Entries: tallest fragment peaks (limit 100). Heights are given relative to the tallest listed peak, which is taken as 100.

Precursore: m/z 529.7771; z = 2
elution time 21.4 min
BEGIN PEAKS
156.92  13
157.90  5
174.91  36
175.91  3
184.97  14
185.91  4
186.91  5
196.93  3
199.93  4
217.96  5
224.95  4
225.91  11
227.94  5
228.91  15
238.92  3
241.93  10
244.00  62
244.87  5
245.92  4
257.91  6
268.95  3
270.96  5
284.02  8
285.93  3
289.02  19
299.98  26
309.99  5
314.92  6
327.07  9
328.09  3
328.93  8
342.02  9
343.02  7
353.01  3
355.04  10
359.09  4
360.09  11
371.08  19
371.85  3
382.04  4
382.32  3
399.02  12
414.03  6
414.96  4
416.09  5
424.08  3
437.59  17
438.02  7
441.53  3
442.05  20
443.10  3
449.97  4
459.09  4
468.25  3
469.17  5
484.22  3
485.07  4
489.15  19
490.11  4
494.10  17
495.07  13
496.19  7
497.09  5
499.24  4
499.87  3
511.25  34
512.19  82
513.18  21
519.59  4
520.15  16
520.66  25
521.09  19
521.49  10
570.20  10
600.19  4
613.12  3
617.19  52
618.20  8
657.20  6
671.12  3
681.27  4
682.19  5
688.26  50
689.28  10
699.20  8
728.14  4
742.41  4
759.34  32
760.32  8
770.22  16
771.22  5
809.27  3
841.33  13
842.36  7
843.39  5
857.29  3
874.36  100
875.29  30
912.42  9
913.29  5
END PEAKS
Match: ALDAAQEAAAK
Reliability: 0.99
Formula: C44H75N13O17
Calculated mass: 1057.5404 Da
Intensity explained: 51%
Cleavages seen: 10 of 10
Precursor neutral mass: 1057.540 Da
Peak annotations:
156.92 → a2
184.97 → b2
217.96 → y2
289.02 → y3
299.98 → b3
342.02 → y4-18
353.01 → b4-18
360.09 → y4
371.08 → b4
424.08 → b5-18
437.59 → y9^2
442.05 → b5
443.10 → b5 iso1
489.15 → y5
490.11 → y5 iso1
494.10 → y10^2
520.66 → precursor-18^2
570.20 → b6
600.19 → y6-17
617.19 → y6
618.20 → y6 iso1
681.27 → b7-18
682.19 → b7-17
688.26 → y7
689.28 → y7 iso1
699.20 → b7
759.34 → y8
760.32 → y8 iso1
770.22 → b8
771.22 → b8 iso1
841.33 → b9
842.36 → b9 iso1
857.29 → y9-17
874.36 → y9
875.29 → y9 iso1
912.42 → b10
913.29 → b10 iso1

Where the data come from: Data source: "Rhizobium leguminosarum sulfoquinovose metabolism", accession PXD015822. The origin of the sample is Rhizobium cf. leguminosarum. Experimental condition: material: whole cell lysate; treatment: sulfoquinovose. The peptides result from digestion with trypsin. Acquisition details: instrument LTQ Orbitrap Elite, fragmentation CID. Low-resolution MS/MS; allow 0.5 m/z on fragment masses.